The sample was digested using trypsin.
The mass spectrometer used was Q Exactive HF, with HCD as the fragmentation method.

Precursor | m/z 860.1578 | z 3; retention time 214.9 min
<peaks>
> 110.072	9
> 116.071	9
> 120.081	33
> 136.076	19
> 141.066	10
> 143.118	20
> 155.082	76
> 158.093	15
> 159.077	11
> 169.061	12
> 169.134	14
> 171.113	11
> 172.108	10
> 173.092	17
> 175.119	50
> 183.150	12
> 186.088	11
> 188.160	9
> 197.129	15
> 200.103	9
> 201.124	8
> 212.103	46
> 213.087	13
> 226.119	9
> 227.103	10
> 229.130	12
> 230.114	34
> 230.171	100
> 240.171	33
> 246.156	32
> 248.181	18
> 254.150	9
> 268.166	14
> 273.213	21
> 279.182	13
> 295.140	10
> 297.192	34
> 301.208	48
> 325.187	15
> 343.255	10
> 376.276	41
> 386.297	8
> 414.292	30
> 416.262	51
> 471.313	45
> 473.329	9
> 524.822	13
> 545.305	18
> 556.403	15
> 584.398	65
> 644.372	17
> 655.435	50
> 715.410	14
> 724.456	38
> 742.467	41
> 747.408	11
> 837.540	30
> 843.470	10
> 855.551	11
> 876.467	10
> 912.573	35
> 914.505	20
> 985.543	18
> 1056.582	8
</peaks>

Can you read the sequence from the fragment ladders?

For precursor m/z 860.1578 and charge 3+: neutral mass 2577.452 Da.

y ladder, starting at 19.018 for water plus a proton, read from the C-terminus:
y1 175.119: +156.101 = R
y2 246.156: +71.037 = A
y4 416.262: +170.106 = possibly A + V, or G + L/I
y5 545.305: +129.043 = E
y6 644.372: +99.067 = V
y7 715.410: +71.038 = A
y8 843.470: +128.060 = Q
y9 914.505: +71.035 = A
y10 985.543: +71.038 = A
y11 1056.582: +71.039 = A
Step from the final y ion to the whole peptide (MH+): 1521.88 = an unassigned stretch

Stepping through the b ions from the N-terminus, beginning from a proton (1.007):
b1 301.208: +300.201 = A with the terminal +229.16
b2 414.292: +113.084 = L/I
b3 471.313: +57.021 = G
b4 584.398: +113.085 = L/I
b5 655.435: +71.037 = A
b6 742.467: +87.032 = S
b7 855.551: +113.084 = L/I
b8 912.573: +57.022 = G

From b 912.573, y 1056.582 and the neutral mass: 610.31 = an unassigned stretch

That gives (+229.16)-ALGLASLG[610.31 Da]AAAQAVE[170.106 Da]AR; these steps do not settle the rest. L = Leu or Ile.

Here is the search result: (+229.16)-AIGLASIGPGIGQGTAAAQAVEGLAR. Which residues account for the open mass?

The gap of 610.31 is PGIGQGT, calculated 610.307.
The gap of 170.106 is GL, calculated 170.106.
The whole peptide comes to 2577.444 Da, against 2577.452 measured.

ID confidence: almost certain
Peak labels: internal AS-H2O 141.066, internal IG-CO 143.118, internal GP 155.082, y(1)-NH3 158.093, internal AS 159.077, internal IG 171.113, internal AQ-CO 172.108, internal TA 173.092, y(1) 175.119, internal GQ 186.088, internal AQ 200.103, internal SI 201.124, internal GPG 212.103, y(2)-NH3 229.130, internal GTA 230.114, whole tag 230.171, y(2) 246.156, internal IGP 268.166, a(1) 273.213, b(1) 301.208, internal IGPG 325.187, a(2) 386.297, b(2) 414.292, y(4) 416.262, b(3) 471.313, y(5) 545.305, a(4) 556.403, b(4) 584.398, y(6) 644.372, b(5) 655.435, y(7) 715.410, b(6)-H2O 724.456, b(6) 742.467, b(7)-H2O 837.540, y(8) 843.470, b(7) 855.551, b(8) 912.573, y(9) 914.505, y(10) 985.543, y(11) 1056.582